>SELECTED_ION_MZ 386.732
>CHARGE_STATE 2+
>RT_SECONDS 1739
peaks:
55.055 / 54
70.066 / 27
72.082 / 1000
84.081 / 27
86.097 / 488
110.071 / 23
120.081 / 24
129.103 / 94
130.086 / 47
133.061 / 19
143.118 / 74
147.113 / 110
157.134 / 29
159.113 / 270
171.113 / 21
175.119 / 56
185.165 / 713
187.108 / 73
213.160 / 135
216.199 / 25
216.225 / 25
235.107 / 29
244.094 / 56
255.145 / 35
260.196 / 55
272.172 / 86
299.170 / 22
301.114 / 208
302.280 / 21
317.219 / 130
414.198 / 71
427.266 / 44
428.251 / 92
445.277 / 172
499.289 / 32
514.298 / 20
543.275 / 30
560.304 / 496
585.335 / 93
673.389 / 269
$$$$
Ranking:
1. VLDQGLK (prob. 99%)
Modifications: none; Elemental formula: C34H61N9O11; Theoretical neutral mass: 771.4491 Da; Bond coverage: 6 of 6; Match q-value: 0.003; Source protein: Triosephosphate isomerase (TPI, D7FSR6); Protein positions: 165-171; Organism: Ectocarpus siliculosus; Observed mass: 771.449 Da; Order not shown by the fragments: none
Peak annotations:
y1 147.11
y2 260.20
y3 317.22
y4 445.28
y5 560.30
y6 673.39
b2 213.16
y1-H2O 129.10
y1-NH3 130.09
y4-H2O 427.27
y4-NH3 428.25
y5-NH3 543.28
a2 185.17
int(GL-CO) 143.12
int(GL) 171.11
int(DQ) 244.09
int(QGL) 299.17
int(DQG) 301.11
int(LDQG) 414.20
imm. V 72.08
imm. K-NH3 84.08
imm. L/I 86.10

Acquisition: The sample material stems from Ectocarpus siliculosus. The sample: strain: Ec32; material: histones from isolated nuclei; extract: acid-extracted histones, SDS-PAGE gel band, protease digest. Cleavage enzyme: trypsin. MS instrument: Q Exactive HF-X | fragmentation: HCD.